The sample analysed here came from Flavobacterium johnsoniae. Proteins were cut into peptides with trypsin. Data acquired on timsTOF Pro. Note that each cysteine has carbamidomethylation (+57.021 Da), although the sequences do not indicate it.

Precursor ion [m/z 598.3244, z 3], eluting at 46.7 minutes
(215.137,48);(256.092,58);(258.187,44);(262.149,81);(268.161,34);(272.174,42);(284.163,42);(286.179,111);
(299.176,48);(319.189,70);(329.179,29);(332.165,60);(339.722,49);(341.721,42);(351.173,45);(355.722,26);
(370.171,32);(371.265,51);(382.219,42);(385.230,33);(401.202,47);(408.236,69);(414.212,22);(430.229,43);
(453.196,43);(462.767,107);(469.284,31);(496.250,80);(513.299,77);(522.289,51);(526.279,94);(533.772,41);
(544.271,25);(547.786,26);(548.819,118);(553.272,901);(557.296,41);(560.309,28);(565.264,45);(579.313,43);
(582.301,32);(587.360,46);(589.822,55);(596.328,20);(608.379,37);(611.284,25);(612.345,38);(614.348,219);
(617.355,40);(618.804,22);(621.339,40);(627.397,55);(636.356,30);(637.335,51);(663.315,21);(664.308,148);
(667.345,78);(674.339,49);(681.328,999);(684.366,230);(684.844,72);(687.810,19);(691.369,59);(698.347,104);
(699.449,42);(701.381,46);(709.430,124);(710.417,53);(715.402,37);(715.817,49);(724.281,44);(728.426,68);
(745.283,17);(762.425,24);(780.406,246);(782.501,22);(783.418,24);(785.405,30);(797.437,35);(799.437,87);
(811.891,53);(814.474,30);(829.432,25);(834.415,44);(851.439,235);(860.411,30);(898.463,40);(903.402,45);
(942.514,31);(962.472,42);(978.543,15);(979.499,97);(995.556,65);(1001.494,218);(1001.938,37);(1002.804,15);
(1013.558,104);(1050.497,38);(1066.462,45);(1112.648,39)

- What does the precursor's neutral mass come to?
  Using (m/z − 1.00728) × 3, the mass is 1791.951 Da.

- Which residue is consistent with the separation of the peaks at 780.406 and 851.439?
  The distance between the peaks is 71.033, which fits the residue mass of alanine (A), 71.037.

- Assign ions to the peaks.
  262.149 is y2 | 496.250 is y4 | 553.272 is y5 | 681.328 is y6 | 780.406 is y7 | 851.439 is y8 | 979.499 is y9 | 533.772 is y10^2 | 215.137 is b2 | 286.179 is b3 | 513.299 is b5 | 614.348 is b6 | 814.474 is b8 | 942.514 is b9 | 1013.558 is b10 | 1112.648 is b11 | 663.315 is y6-H2O | 664.308 is y6-NH3 | 332.165 is y6-H2O^2 | 834.415 is y8-NH3 | 962.472 is y9-NH3 | 268.161 is b3-H2O | 709.430 is b7-H2O | 710.417 is b7-NH3 | 797.437 is b8-NH3 | 995.556 is b10-H2O | 329.179 is int INT | 430.229 is int TLSQ

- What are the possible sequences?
  TLAINTLSQAVQGSFSR
Assignment confidence: very high, 99%